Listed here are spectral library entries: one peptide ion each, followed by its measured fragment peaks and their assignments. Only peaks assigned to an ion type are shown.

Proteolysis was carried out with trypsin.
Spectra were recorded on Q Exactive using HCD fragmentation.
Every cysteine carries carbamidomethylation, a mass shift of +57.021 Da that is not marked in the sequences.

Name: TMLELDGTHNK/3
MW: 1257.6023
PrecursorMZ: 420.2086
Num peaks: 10
129.103 100 y(1)-H2O
130.087 43 y(1)-NH3
147.113 56 y(1)
205.101 37 a(2)
233.096 12 b(2)
286.140 16 int LDG
398.214 11 y(3)
556.289 19 y(5)
671.310 16 y(6)
784.395 13 y(7)
Estimated confidence: 0.99

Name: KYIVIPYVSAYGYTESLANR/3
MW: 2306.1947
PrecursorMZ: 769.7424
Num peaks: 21
136.076 100 immonium Y
175.120 16 y(1)
185.165 11 int IV-CO
201.124 10 int SL
213.160 12 int IV
217.082 14 int ES
233.129 16 int PY-CO
261.124 19 int PY
289.163 10 y(2)
360.195 26 y(3)
504.315 14 b(4)
560.316 37 y(5)
589.408 10 a(5)
617.401 45 b(5)
689.357 20 y(6)
790.408 35 y(7)
877.521 16 b(7)
953.463 22 y(8)
976.579 9 b(8)
1010.491 63 y(9)
1173.560 27 y(10)
Estimated confidence: 0.99